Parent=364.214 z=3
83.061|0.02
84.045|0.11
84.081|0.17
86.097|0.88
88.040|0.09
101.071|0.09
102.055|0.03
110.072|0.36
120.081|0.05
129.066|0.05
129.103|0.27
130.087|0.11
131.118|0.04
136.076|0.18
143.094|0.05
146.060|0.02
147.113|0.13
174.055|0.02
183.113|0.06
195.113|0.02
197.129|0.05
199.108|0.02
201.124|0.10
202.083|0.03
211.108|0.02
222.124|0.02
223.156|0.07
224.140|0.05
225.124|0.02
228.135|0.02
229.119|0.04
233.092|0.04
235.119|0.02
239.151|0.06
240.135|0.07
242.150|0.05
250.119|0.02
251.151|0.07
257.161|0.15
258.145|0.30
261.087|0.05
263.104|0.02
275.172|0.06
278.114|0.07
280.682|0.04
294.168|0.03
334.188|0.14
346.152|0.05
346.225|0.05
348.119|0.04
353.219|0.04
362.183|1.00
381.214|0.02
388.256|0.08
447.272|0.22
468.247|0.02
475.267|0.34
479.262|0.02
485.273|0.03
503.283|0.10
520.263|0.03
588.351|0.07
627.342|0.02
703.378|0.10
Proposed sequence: [Glu->pyro-Glu]-EIHILDLQK - 0.99
Mods: cyclisation to pyroglutamate on the N-terminus
Elemental formula: C50H83N13O14
Matched intensity: 80%
Order taken from the database: E1-I2
Ions assigned:
362.183: b3
86.097: immonium L/I
110.072: immonium H
475.267: b4
258.145: y2-NH3
129.103: y1-H2O
447.272: a4
84.081: immonium K-NH3
257.161: y2-H2O
334.188: a3
147.113: y1
84.045: a1
130.087: y1-NH3
503.283: y4
703.378: b6
201.124: int(LD-CO)
88.040: immonium D
101.071: immonium Q
388.256: y3
251.151: int(IH)
588.351: b5
223.156: int(IH-CO)
275.172: y2
197.129: a2
242.150: int(LQ)
229.119: int(LD)
485.273: y4-H2O
102.055: immonium E
479.262: int(HILD)
225.124: b2

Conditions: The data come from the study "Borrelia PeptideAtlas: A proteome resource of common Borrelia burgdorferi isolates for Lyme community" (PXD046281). Species of origin: Borreliella burgdorferi. Sample conditions: run type: fraction series; strain: B31-5A4; extract: total proteome, high pH reversed-phase fractionation; fraction: fraction 2.